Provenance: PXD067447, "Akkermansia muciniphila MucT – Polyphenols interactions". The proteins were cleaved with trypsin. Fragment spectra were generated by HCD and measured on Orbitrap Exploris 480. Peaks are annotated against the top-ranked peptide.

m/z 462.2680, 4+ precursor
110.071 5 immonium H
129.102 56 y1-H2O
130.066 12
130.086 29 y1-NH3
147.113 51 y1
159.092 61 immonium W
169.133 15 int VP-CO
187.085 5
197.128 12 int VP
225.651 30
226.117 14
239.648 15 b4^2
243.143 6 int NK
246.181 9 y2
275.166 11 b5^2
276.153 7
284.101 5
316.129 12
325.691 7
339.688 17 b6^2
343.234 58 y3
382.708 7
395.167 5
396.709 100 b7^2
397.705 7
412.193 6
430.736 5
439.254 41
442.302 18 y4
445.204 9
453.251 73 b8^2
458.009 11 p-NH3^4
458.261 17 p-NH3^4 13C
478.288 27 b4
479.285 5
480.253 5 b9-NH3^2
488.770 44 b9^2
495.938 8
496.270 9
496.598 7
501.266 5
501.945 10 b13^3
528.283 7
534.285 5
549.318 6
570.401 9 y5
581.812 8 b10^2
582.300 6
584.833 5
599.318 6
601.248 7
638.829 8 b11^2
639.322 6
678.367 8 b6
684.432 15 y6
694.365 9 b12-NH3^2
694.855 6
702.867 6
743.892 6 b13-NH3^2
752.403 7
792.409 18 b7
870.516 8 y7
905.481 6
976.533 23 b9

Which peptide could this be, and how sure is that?
ARIHAENLAWNKVPVK 99%

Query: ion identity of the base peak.
What appears at m/z 396.709 is b7^2, namely the first 7 residues (ARIHAEN), charge 2+.